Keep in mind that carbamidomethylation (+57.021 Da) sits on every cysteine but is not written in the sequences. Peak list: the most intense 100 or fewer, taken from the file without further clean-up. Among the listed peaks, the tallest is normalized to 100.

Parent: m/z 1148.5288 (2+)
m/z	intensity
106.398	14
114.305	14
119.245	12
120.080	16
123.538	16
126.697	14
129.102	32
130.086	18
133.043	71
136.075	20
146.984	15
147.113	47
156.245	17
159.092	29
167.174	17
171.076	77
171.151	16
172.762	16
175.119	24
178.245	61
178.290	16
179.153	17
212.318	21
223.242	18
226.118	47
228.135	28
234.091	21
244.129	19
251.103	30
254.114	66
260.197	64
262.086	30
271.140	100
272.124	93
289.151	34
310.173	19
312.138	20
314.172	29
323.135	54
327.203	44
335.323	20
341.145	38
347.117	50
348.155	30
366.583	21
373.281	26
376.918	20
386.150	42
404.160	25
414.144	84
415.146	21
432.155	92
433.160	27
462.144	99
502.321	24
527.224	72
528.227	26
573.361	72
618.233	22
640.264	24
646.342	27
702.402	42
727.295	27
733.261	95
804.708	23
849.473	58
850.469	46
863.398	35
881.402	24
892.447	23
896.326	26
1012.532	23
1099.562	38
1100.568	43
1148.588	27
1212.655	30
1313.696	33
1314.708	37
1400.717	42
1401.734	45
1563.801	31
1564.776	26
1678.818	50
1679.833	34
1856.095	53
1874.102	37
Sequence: (+26)-SGTCWDYSTLSYFEAEILK (0.90)
Mods: an acetaldehyde adduct on the N-terminus | Theoretical neutral mass: 2295.0406 Da | Bonds covered: 17 of 18 | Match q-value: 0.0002 | Residues the ladder does not order: S1-G2
Fragment assignments:
- imm(F), 120.080
- y1-H2O, 129.102
- y1-NH3, 130.086
- imm(C(cam)), 133.043
- imm(Y), 136.075
- y1, 147.113
- imm(W), 159.092
- b2, 171.076
- int TC-CO, 234.091
- a3, 244.129
- int YS, 251.103
- b3-H2O, 254.114
- y2, 260.197
- int TC, 262.086
- b3, 272.124
- int AEI, 314.172
- int CW, 347.117
- int FEA, 348.155
- y3, 373.281
- a4, 404.160
- b4-H2O, 414.144
- b4-H2O 13C, 415.146
- b4, 432.155
- b4 13C, 433.160
- int CWD, 462.144
- y4, 502.321
- y5, 573.361
- b5, 618.233
- y6, 702.402
- b6, 733.261
- y7, 849.473
- y7 13C, 850.469
- b7, 896.326
- y8, 1012.532
- y9, 1099.562
- y9 13C, 1100.568
- y10, 1212.655
- y11, 1313.696
- y11 13C, 1314.708
- y12, 1400.717
- y13, 1563.801
- y14, 1678.818
- y14 13C, 1679.833

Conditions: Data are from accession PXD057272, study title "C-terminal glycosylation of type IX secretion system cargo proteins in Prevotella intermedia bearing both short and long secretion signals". Sample organism: Prevotella intermedia ATCC 25611 = DSM 20706. Sample details: strain: ATCC 25611; medium: brain-heart infusion and tryptic soy broth with hemin, vitamin K and cysteine; time: 24 h growth. enzyme=trypsin. Spectrometer: Orbitrap Fusion Lumos.